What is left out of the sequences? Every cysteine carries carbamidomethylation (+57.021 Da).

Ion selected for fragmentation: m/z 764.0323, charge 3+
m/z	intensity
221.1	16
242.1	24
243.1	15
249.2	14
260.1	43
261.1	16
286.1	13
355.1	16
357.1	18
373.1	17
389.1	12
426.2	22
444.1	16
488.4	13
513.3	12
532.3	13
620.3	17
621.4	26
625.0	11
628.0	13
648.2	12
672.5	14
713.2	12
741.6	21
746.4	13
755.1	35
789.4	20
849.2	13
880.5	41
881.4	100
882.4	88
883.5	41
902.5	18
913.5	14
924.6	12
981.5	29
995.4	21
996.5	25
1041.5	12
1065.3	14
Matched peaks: b2-H2O or y2-H2O at 242.1, y2 or b2 at 260.1, b3 at 389.1, b4 at 488.4, y5 at 532.3, b5 at 648.2, y7 at 789.4, y8 at 902.5
Peptide: MQEVCEQNQQLLQENSAIK
Chance of being right: 90%
Next best: none
Mods: only the fixed ones
Elemental formula: C93H156N28O35S2
Calculated monoisotopic mass: 2289.0729 Da
Error: +0.9 ppm
Bond coverage: 6 of 18
Protein: Chromosome-associated kinesin KIF4 (Kif4, P33174)
Protein positions: 974-992
Order not fixed by the main ion series: M1-E3, E6-L11, Q13-E14, N15-K19

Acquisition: Origin (species): Mus musculus. The sample: material: oncogene-expressing (E1A, HRas G12V) mouse embryonic fibroblasts; genotype: Rnf144b knockdown (shRNA); medium: DMEM with 10% FBS. Digestion: trypsin. Which instrument and fragmentation? Orbitrap Eclipse and HCD. MS2 resolution: low (0.5 m/z tolerance).